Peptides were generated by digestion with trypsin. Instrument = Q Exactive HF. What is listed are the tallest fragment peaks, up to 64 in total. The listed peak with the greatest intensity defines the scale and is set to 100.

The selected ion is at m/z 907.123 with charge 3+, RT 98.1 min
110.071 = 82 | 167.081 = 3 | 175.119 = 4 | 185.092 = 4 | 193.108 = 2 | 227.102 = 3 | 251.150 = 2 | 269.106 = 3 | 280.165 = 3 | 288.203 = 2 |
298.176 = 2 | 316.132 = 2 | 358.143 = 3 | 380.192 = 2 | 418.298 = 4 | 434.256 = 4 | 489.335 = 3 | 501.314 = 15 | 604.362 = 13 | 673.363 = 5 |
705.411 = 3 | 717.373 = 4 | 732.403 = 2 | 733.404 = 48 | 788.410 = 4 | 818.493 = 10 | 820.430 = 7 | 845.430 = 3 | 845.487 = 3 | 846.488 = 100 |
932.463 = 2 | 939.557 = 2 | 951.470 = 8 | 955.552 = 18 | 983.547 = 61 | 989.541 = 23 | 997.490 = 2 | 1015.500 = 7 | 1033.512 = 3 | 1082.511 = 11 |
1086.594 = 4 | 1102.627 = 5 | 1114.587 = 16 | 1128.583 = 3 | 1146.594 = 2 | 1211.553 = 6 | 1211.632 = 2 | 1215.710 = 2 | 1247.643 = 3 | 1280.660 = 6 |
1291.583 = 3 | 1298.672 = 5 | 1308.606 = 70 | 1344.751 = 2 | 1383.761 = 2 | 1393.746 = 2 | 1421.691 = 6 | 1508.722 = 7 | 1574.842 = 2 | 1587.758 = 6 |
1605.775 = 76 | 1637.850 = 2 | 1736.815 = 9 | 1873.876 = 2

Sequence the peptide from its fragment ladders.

The neutral mass calculated from the precursor m/z 907.123 and charge 3+ is 2718.347 Da.

Here is the y series, read from the C-terminus and starting from water plus a proton (19.018):
y1 175.119: +156.101 = R
y2 288.203: +113.084 = L/I
y4 501.314: +213.111 = possibly G + R, or N + V
y6 673.363: +172.049 = possibly D + G
y7 820.430: +147.067 = F
y8 951.470: +131.040 = M
y9 1082.511: +131.041 = M
y10 1211.553: +129.042 = E
y11 1308.606: +97.053 = P
y12 1421.691: +113.085 = L/I
y13 1508.722: +87.031 = S
y14 1605.775: +97.053 = P
y15 1736.815: +131.040 = M
y16 1873.876: +137.061 = H
From: last y ion; to: whole peptide (MH+); difference: 845.48 = an unresolved gap

b ladder from the N-terminus, baseline proton = 1.007:
b1 418.298: +417.291 = L/I with the terminal +304.21
b2 489.335: +71.037 = A
b3 604.362: +115.027 = D
b4 733.404: +129.042 = E
b5 846.488: +113.084 = L/I
b6 983.547: +137.059 = H
b7 1114.587: +131.040 = M
b8 1211.632: +97.045 = P
b9 1298.672: +87.040 = S
b(n) 1637.850: +339.178 = an unresolved gap

Result: (+304.21)-LADELHMPSLPEMMF[gap 172.049][gap 213.111]LR, incomplete where a mass is shown. L is written for L/I.

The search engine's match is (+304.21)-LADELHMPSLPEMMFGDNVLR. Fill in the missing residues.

GD accounts for the 172.049 gap (calc. 172.048).
NV accounts for the 213.111 gap (calc. 213.111).
Total: 2718.350 Da calculated, 2718.347 Da from the precursor.

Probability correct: 0.99
Fragment assignments:
175.119: y1
288.203: y2
501.314: y4
673.363: y6
820.430: y7
951.470: y8
1082.511: y9
1211.553: y10
1308.606: y11
1421.691: y12
1508.722: y13
1605.775: y14
1736.815: y15
1873.876: y16
418.298: b1
489.335: b2
604.362: b3
733.404: b4
846.488: b5
983.547: b6
1114.587: b7
1211.632: b8
1298.672: b9
1637.850: b12
1291.583: y11-NH3
1587.758: y14-H2O
1280.660: b9-H2O
1393.746: b10-H2O
705.411: a4
818.493: a5
955.552: a6
1086.594: a7
167.081: internal-PS-H2O
185.092: internal-PS
227.102: internal-PE
251.150: internal-LH
269.106: internal-HM
280.165: internal-PSL-H2O
298.176: internal-PSL
316.132: internal-MPS
358.143: internal-PEM
380.192: internal-ELH
110.071: immonium H